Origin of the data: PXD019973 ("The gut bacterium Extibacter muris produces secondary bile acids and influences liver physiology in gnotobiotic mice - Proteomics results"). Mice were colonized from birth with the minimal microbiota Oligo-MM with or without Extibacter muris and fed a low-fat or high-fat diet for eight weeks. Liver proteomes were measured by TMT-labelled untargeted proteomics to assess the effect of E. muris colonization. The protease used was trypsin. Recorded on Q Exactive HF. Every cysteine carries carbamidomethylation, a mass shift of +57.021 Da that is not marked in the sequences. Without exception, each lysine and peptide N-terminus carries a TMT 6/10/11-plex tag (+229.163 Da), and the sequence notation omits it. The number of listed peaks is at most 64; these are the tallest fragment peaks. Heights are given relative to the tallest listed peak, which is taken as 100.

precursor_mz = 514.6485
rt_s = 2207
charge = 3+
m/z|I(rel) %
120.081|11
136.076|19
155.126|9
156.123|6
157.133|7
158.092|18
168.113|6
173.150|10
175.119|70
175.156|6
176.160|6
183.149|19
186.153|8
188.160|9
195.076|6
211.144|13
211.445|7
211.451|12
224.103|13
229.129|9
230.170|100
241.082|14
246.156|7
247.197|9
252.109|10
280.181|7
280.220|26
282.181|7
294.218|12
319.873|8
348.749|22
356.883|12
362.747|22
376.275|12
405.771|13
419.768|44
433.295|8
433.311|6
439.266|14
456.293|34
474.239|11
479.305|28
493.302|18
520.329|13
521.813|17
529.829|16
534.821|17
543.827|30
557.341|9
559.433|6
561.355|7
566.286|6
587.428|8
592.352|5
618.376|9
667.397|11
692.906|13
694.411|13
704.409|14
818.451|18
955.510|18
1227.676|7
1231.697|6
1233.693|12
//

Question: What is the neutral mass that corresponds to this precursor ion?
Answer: 1540.924 Da; that is (m/z − 1.00728) times 3.

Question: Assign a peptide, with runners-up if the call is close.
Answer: KHNFTPLAR - 99%

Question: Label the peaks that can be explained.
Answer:
cleaved tag	230.170
y1	175.119
b3++	419.768
y4	456.293
b5++	543.827
b2++	362.747
y8	955.510
y1-NH3	158.092
b4++	493.302
y7	818.451
b5-H2O++	534.821
y4-NH3	439.266
y6	704.409
b1++	294.218
immonium F	120.081
y5	557.341
y2-NH3	229.129
b1	587.428
int PLA	282.181
y2	246.156
a1	559.433
b6++	592.352

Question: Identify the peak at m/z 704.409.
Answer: That peak, m/z 704.409, is y6: the last 6 residues (FTPLAR), charge 1+.

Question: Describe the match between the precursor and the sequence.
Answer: Using the theoretical m/z of 514.6487, one obtains an error of -0.5 ppm.